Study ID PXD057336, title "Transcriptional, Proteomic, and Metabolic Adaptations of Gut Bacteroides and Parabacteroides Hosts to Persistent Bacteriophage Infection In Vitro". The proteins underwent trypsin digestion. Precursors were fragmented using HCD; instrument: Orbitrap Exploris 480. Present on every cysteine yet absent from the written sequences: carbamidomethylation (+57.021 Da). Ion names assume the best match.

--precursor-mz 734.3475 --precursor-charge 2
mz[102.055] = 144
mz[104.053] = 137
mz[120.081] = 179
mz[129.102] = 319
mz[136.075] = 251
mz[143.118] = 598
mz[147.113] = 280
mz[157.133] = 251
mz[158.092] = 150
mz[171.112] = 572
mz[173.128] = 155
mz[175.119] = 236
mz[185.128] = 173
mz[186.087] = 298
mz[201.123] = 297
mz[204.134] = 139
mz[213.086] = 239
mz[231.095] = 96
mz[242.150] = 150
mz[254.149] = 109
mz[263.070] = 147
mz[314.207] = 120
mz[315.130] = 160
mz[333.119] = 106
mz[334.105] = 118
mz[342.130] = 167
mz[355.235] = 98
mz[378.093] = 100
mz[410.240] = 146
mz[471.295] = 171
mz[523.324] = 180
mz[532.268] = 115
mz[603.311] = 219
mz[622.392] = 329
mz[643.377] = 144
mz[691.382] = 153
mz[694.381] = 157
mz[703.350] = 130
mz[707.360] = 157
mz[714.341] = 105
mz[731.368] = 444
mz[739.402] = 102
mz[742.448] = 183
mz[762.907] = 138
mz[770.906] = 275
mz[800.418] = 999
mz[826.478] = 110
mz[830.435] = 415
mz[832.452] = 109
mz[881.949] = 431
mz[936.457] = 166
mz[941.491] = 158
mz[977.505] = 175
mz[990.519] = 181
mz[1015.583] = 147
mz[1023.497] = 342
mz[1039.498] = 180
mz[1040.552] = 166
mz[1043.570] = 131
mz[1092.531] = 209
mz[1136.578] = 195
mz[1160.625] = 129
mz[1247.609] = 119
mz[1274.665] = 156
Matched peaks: 175.119 [y1 +R], 532.268 [y4 +ELD], 603.311 [y5 +A], 731.368 [y6 +Q], 830.435 [y7 +V], 977.505 [y8 +F], 1092.531 [y9 +D], 158.092 [y1-NH3], 714.341 [y6-NH3], 201.123 [a2], 102.055 [immonium E], 104.053 [immonium M], 120.081 [immonium F]
Rank 1: IDM(+15.99)DFVQAELDR
P(correct): 90%
Calculated monoisotopic mass: 1466.6711 Da
Cleavages seen: 7 of 11
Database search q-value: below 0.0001
Organism: Bacteroides intestinalis